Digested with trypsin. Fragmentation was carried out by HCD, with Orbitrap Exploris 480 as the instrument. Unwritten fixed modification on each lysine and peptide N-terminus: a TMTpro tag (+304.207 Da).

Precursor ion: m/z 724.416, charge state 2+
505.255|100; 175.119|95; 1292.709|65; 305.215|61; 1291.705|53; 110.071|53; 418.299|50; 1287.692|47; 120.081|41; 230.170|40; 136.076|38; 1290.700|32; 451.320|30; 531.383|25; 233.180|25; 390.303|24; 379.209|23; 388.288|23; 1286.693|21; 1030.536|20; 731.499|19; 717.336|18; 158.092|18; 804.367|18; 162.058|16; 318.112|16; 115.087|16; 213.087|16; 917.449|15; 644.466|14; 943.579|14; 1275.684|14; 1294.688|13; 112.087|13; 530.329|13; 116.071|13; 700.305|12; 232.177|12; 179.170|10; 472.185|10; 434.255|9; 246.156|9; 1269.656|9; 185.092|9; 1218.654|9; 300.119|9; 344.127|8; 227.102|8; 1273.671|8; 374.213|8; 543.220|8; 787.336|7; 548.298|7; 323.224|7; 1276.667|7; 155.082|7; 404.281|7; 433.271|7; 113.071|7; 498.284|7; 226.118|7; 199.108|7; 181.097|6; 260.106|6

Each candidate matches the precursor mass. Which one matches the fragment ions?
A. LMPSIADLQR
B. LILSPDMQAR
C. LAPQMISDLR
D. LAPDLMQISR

LILSPDMQAR, candidate B.

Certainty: 99%
Explained peaks:
| m/z | ion |
|---|---|
| 112.087 | imm(R-NH3) |
| 158.092 | y1-NH3 |
| 175.119 | y1 |
| 246.156 | y2 |
| 300.119 | internal SPD |
| 305.215 | intact tag |
| 344.127 | internal PDM |
| 374.213 | y3 |
| 390.303 | a1 |
| 418.299 | b1 |
| 472.185 | internal PDMQ |
| 505.255 | y4 |
| 531.383 | b2 |
| 543.220 | internal PDMQA |
| 644.466 | b3 |
| 700.305 | y6-NH3 |
| 717.336 | y6 |
| 731.499 | b4 |
| 787.336 | y7-NH3 |
| 804.367 | y7 |
| 917.449 | y8 |
| 943.579 | b6 |
| 1030.536 | y9 |